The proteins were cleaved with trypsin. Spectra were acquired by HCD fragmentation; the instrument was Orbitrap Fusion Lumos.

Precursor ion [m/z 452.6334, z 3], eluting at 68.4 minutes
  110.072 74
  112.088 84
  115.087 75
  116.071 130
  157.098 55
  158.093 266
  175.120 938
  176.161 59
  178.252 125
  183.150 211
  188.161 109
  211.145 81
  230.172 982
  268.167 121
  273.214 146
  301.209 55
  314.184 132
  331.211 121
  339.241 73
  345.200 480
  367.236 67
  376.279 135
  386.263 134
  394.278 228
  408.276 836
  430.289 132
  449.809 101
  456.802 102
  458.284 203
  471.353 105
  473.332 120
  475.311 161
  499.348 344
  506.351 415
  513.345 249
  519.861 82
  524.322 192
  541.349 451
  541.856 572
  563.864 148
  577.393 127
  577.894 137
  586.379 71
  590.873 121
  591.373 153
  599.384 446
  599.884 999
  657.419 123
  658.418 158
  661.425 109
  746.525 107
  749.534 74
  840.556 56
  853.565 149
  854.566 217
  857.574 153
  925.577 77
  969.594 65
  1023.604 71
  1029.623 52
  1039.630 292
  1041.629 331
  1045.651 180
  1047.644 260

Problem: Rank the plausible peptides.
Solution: (+229.16)-DIK(+229.16)PIGVR
Reliability: 0.99
Alternatives: none

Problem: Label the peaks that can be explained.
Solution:
ion	m/z
R-NH3 immonium	112.088
y1-NH3	158.093
y1	175.120
cleaved tag	230.172
int PIG	268.167
y3-NH3	314.184
y3	331.211
b1	345.200
int PIGV	367.236
b3 2+	408.276
a2	430.289
y6 2+	449.809
b4 2+	456.802
b2	458.284
y7 2+	506.351
b5 2+	513.345
y5-NH3	524.322
y5	541.349
b6 2+	541.856

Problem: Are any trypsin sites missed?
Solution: Zero missed sites.

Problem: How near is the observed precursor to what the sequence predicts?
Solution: The error is +6.0 ppm relative to the theoretical m/z of 452.6307.